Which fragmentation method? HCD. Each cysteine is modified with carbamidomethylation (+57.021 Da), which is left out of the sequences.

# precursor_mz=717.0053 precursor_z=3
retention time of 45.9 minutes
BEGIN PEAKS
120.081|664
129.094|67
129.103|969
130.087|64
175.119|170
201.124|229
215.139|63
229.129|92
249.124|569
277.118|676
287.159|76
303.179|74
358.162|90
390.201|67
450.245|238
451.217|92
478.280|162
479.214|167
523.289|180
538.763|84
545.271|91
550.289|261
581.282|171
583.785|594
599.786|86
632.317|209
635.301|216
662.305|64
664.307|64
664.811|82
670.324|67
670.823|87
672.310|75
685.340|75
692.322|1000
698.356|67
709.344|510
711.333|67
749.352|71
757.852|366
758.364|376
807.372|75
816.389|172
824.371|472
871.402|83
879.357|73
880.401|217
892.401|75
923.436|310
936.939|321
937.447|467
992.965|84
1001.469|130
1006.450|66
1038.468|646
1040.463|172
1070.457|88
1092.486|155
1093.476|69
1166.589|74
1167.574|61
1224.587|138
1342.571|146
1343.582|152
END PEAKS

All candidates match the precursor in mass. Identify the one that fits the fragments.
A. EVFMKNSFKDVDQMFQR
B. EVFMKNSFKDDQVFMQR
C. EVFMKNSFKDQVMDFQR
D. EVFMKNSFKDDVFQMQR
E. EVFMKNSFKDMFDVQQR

Candidate A: EVFMKNSFKDVDQMFQR.

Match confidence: 90%
Fragment assignments: 175.12 = y1 | 303.18 = y2 | 450.25 = y3 | 581.28 = y4 | 709.34 = y5 | 824.37 = y6 | 923.44 = y7 | 1038.47 = y8 | 583.79 = y9 2+ | 757.85 = y12 2+ | 749.35 = b6 | 692.32 = y5-NH3 | 1001.47 = y16-H2O 2+ | 201.12 = a2 | 711.33 = p-NH3 3+ | 120.08 = imm(F)